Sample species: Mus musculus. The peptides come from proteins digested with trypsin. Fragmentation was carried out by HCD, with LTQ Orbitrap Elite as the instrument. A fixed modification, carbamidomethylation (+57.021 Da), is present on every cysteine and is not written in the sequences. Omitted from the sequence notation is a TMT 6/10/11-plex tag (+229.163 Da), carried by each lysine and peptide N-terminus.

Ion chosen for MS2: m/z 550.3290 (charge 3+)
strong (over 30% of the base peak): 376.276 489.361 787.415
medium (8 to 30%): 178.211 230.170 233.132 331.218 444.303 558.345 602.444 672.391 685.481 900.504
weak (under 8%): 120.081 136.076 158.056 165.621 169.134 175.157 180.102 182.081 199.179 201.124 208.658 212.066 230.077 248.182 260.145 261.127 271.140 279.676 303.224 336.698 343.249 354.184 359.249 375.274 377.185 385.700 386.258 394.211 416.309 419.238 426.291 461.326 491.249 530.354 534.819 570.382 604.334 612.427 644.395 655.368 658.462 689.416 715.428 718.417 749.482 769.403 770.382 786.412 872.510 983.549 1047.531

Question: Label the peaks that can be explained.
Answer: 376.276 y1 +K, 489.361 y2 +I, 602.444 y3 +L, 749.482 y4 +M(ox), 331.218 b1 +T, 444.303 b2 +L, 558.345 b3 +N, 672.391 b4 +N, 787.415 b5 +D, 900.504 b6 +I, 1047.531 b7 +M(ox), 359.249 y1-NH3, 685.481 y4-CH4SO, 426.291 b2-H2O, 655.368 b4-NH3, 769.403 b5-H2O, 770.382 b5-NH3, 303.224 a1, 416.309 a2, 530.354 a3, 644.395 a4, 872.510 a6, 230.077 ND internal, 233.132 IM(ox)-CO internal, 261.127 IM(ox) internal, 230.170 tag ion

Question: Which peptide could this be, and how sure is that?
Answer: TLNNDIM(ox)LIK
Est. probability: 98%

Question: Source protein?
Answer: Trypsin-4 (Try4, Q9R0T7), residues 103 to 112 (other genes whose proteins hold it: 6).

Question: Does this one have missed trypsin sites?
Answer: Count: 0.